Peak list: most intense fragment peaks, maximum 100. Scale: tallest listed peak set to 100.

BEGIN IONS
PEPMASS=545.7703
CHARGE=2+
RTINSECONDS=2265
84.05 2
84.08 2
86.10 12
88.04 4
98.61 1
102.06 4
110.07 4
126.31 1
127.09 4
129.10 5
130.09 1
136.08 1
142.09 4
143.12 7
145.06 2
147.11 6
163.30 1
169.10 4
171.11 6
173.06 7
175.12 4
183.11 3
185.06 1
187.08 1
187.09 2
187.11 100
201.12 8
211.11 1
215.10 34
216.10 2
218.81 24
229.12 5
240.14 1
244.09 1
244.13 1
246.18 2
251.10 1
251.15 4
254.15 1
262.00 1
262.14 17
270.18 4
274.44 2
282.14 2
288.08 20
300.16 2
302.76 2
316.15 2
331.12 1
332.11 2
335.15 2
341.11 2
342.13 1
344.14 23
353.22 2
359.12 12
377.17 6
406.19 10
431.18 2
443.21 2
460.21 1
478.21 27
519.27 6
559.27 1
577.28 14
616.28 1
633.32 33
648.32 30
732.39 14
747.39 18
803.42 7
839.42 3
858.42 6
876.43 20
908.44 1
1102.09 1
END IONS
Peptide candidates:
- DVEVAVTDDK | 0.90
Molecular formula: C45H75N11O20
Calculated mass: 1089.5190 Da
Precursor mass error: +6.5 ppm
Intensity explained: 63%
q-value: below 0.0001
Order not fixed by the main ion series: D1-V2
Fragment assignments: E-18 immonium 84.05, K-17 immonium 84.08, a1 88.04, E immonium 102.06, y1-18 129.10, y1-17 130.09, internal VA-28 143.12, y1 147.11, internal VA 171.11, internal VT-18 183.11, a2 187.11, internal VT 201.12, internal VE-18 211.11, b2 215.10, internal VE 229.12, y2-18 244.13, y2 262.14, internal VAV 270.18, a3 316.15, internal TDD 332.11, b3 344.14, y3 377.17, internal VTDD 431.18, b4 443.21, y4-18 460.21, y4 478.21, y5-18 559.27, y5 577.28, y6 648.32, y7 747.39, y8-18 858.42, y8 876.43
Likely co-fragmented peptide: DGDAVNLAC[Carbamidomethyl]R/2 at m/z 545.75, with b2 173.06, y1 175.12, b3 288.08, y2 335.15, b4 359.12, y3 406.19, y4 519.27, y5 633.32, y6 732.39, y7 803.42

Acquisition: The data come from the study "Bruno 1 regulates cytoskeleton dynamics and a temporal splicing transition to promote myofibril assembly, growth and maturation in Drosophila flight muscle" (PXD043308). Sample organism: Drosophila melanogaster. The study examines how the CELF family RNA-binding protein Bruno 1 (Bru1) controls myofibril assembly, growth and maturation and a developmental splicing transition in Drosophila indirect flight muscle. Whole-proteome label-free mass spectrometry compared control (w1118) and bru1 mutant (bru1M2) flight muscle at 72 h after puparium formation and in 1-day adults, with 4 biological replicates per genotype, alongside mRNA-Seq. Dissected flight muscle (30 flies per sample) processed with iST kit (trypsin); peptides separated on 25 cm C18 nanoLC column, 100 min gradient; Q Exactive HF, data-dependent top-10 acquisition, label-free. Sample conditions: material: flight muscle. The digesting enzyme was trypsin. How were the spectra acquired? On Q Exactive HF, using HCD.